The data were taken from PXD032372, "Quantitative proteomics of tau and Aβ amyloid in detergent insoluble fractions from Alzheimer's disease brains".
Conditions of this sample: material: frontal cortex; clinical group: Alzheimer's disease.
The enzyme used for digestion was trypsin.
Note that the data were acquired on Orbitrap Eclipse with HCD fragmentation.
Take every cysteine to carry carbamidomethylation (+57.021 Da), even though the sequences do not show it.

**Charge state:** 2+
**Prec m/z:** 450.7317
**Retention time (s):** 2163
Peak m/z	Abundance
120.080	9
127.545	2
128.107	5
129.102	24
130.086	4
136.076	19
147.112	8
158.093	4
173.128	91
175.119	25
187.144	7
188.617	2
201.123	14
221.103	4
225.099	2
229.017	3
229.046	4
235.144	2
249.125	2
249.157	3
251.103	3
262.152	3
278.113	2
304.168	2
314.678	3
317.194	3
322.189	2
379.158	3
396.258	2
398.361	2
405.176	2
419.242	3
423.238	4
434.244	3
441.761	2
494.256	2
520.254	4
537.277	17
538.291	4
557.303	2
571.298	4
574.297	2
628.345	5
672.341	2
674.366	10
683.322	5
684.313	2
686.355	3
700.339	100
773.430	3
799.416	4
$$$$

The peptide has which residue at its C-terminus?
Residue: arginine (R).

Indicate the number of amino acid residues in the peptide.
It has 7 residues.

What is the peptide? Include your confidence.
* TVYNTFR | near certain

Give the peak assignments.
175.119	y1
322.189	y2
423.238	y3
537.277	y4
700.339	y5
799.416	y6
201.123	b2
158.093	y1-NH3
520.254	y4-NH3
683.322	y5-NH3
173.128	a2
249.125	int TF
278.113	int YN
379.158	int YNT
120.080	imm(F)
136.076	imm(Y)

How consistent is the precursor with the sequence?
Theoretical m/z 450.7323; mass error -1.4 ppm.

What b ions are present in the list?
b2.